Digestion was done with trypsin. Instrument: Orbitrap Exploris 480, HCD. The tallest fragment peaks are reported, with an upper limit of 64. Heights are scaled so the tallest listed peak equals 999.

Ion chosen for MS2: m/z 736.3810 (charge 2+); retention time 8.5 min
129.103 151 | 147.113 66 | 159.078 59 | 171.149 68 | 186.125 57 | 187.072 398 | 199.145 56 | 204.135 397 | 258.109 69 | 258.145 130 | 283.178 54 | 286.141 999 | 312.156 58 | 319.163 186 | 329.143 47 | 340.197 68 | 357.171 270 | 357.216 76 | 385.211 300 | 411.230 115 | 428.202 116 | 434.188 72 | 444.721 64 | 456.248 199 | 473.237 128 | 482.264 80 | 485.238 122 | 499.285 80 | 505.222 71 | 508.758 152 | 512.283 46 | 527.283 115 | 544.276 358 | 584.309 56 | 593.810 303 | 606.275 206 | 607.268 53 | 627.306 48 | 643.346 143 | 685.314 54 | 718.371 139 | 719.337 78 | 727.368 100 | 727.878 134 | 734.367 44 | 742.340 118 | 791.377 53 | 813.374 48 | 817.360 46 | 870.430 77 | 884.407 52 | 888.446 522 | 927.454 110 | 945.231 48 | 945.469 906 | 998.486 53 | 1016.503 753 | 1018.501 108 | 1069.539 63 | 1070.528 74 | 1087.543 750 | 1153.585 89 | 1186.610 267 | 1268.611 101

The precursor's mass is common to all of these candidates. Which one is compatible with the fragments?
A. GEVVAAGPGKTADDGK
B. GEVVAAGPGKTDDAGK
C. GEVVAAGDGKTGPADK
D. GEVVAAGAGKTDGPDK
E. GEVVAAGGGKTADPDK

Selected: A, GEVVAAGPGKTADDGK.

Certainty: very high, 99%
Marked peaks:
- y1+, 147.11
- y2+, 204.14
- y3+, 319.16
- y4+, 434.19
- y5+, 505.22
- y6+, 606.28
- y7+, 734.37
- y9+, 888.45
- y9++, 444.72
- y10+, 945.47
- y10++, 473.24
- y11+, 1016.50
- y11++, 508.76
- y12+, 1087.54
- y12++, 544.28
- y13+, 1186.61
- y13++, 593.81
- y14++, 643.35
- b2+, 187.07
- b3+, 286.14
- b4+, 385.21
- b5+, 456.25
- b6+, 527.28
- b7+, 584.31
- b13+, 1153.59
- b14+, 1268.61
- y1-H2O+, 129.10
- y2-H2O+, 186.13
- y9-H2O+, 870.43
- y10-H2O+, 927.45
- y11-H2O+, 998.49
- y12-H2O+, 1069.54
- y12-NH3+, 1070.53
- a2+, 159.08
- a3+, 258.15
- a4+, 357.22
- a6+, 499.29
- precursor-H2O++, 727.37
- internal VV-CO, 171.15
- internal VV, 199.15
- internal PGK, 283.18
- internal GPGK, 340.20